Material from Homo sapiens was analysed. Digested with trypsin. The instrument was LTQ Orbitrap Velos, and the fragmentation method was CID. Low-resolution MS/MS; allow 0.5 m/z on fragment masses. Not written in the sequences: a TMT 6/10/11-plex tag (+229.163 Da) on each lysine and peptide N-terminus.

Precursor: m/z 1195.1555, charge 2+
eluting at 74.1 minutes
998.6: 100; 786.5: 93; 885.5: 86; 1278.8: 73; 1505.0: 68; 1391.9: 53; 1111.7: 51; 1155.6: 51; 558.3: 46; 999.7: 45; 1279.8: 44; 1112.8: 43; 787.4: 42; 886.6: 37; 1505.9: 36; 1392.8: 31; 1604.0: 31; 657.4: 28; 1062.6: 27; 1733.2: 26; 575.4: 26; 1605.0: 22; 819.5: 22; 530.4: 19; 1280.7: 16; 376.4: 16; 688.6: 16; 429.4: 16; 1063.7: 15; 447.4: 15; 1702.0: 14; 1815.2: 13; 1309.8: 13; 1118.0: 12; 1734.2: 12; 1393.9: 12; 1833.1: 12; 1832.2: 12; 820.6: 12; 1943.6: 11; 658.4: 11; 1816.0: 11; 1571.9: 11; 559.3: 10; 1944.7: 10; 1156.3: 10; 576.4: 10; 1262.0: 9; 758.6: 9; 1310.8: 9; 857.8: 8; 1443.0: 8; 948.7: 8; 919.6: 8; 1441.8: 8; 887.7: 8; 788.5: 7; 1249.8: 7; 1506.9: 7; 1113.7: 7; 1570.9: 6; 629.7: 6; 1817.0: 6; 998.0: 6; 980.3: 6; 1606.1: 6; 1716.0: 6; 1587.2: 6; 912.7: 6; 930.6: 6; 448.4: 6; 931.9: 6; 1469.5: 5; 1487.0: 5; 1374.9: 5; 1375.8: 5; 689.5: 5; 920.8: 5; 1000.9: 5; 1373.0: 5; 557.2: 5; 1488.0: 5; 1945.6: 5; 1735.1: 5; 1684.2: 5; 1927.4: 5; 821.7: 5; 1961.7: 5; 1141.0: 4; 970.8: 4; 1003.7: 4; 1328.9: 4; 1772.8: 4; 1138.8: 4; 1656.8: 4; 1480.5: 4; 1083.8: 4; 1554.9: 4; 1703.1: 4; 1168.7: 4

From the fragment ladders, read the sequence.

Precursor m/z 1195.1555 at 2+ works out to 2388.296 Da neutral mass.

y ions in order from the C-terminus, measured from water plus a proton (19.018):
y1 376.4: +357.4 = K(+229.16)
y2 447.4: +71.0 = A
y3 575.4: +128.0 = Q
y4 688.6: +113.2 = L/I
y5 819.5: +130.9 = M
y6 948.7: +129.2 = E
y7 1062.6: +113.9 = N
y9 1278.8: +216.2 = a gap that could be C + L/I, or D + T, or E + S
y10 1391.9: +113.1 = L/I
y11 1505.0: +113.1 = L/I
y12 1604.0: +99.0 = V
y14 1832.2: +228.2 = a gap that could be D + L/I, or E + V, or M + P, or N + N
Last y ion to MH+: 557.1 = a stretch that the mass alone does not identify

Reading the b ions from the N-terminus, with a proton (1.007) as the start:
b ion 558.3: +557.3 = a stretch that the mass alone does not identify
b ion 657.4: +99.1 = V
b ion 786.5: +129.1 = E
b ion 885.5: +99.0 = V
b ion 998.6: +113.1 = L/I
b ion 1111.7: +113.1 = L/I
b ion 1441.8: +330.1 = a stretch that the mass alone does not identify
b ion 1570.9: +129.1 = E
b ion 1702.0: +131.1 = M

Combined: {557.3}VEVLL{216.2}NEMLQAK. These steps give only the mass of each gap. Leu and Ile weigh the same, so both are written L.

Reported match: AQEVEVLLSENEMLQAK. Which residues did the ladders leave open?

Gap 557.3 -> (+229.16)-AQE (557.301)
Gap 216.2 -> SE (216.075)
Peptide mass: 2388.298 Da (calculated).

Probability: 99%
Peak identities: y1 +K at 376.4 | y2 +A at 447.4 | y3 +Q at 575.4 | y4 +L at 688.6 | y5 +M at 819.5 | y6 +E at 948.7 | y7 +N at 1062.6 | y9 +SE at 1278.8 | y10 +L at 1391.9 | y11 +L at 1505.0 | y12 +V at 1604.0 | y14 +VE at 1832.2 | b3 +AQE at 558.3 | b4 +V at 657.4 | b5 +E at 786.5 | b6 +V at 885.5 | b7 +L at 998.6 | b8 +L at 1111.7 | b11 +SEN at 1441.8 | b12 +E at 1570.9 | b13 +M at 1702.0 | y6-H2O at 930.6 | y10-NH3 at 1374.9 | y11-H2O at 1487.0 | y13-NH3 at 1716.0 | b10-H2O at 1309.8 | a3 at 530.4 | a5 at 758.6 | b2 or y2-H2O at 429.4 | y2 iso1 at 448.4 | b3 iso1 at 559.3 | y3 iso1 at 576.4 | b4 iso1 at 658.4 | y4 iso1 at 689.5 | b5 iso1 at 787.4 | y5 iso1 at 820.6 | b6 iso1 at 886.6 | b7 iso1 at 999.7 | y7 iso1 at 1063.7 | b8 iso1 at 1112.8 | y9 iso1 at 1279.8 | b10-H2O iso1 at 1310.8 | y10-NH3 iso1 at 1375.8 | y10 iso1 at 1392.8 | b11 iso1 at 1443.0 | y11-H2O iso1 at 1488.0 | y11 iso1 at 1505.9 | y12 iso1 at 1605.0 | b13 iso1 at 1703.1 | y14 iso1 at 1833.1